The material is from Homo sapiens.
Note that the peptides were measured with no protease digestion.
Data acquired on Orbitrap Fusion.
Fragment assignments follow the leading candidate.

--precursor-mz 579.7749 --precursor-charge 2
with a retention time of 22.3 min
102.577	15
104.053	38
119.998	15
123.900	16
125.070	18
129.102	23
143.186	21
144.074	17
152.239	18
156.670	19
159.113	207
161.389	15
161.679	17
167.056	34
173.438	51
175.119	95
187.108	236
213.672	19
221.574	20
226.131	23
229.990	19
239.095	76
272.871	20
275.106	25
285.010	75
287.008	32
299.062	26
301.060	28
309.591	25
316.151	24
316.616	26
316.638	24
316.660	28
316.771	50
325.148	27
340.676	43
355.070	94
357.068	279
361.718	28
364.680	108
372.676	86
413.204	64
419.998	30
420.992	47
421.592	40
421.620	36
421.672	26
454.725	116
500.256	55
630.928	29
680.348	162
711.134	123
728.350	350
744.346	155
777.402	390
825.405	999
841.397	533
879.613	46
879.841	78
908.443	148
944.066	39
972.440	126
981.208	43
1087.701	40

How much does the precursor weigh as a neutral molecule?
Mass (neutral) 1157.535 Da, computed as (m/z − 1.00728) × 2.

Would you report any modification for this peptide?
Yes, the peptide carries oxidation on M3.

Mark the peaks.
104.05 → M immonium
159.11 → a2
175.12 → y1
187.11 → b2
316.15 → y5++
364.68 → y6++
413.20 → y7++
500.26 → y4
728.35 → y6
825.41 → y7
908.44 → y8-CH4SO
972.44 → y8

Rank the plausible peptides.
SVM(+15.99)PPMSTHR - high, 95%

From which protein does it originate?
Kelch-like protein 5 (KLHL5, Q96PQ7), residues 542 to 551.

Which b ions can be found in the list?
b2.

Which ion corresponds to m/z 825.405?
The signal at m/z 825.405 corresponds to y7, namely the last 7 residues (PPMSTHR), charge 1+.

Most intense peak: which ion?
Ion: y7. m/z: 825.405. Corresponds to the last 7 residues (PPMSTHR), charge 1+.